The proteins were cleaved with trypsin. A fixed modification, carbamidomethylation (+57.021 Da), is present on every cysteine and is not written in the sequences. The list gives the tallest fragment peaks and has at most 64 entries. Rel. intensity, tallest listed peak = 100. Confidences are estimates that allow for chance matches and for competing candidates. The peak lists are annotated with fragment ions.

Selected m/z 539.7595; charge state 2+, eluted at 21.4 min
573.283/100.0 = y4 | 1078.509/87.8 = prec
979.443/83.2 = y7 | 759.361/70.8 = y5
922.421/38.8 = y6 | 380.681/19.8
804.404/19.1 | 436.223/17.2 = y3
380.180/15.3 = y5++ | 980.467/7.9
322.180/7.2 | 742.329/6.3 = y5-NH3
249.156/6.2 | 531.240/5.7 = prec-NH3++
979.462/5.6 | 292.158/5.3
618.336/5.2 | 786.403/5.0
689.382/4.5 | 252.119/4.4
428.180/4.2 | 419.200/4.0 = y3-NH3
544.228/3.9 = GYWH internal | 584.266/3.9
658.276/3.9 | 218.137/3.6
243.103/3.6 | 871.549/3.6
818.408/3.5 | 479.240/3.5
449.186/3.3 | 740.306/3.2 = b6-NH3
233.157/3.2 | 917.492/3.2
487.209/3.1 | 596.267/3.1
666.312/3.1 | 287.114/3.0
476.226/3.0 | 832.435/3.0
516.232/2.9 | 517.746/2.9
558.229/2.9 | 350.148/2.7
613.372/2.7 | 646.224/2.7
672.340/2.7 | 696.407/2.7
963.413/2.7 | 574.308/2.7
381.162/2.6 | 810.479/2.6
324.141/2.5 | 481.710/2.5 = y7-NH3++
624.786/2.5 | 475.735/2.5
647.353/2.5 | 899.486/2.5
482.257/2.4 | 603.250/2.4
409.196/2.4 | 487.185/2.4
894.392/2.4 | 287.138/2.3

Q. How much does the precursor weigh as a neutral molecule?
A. Evaluating 2 × (m/z − 1.00728) gives 1077.504 Da.

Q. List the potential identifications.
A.
  VGYWHNFR (confident, 99%)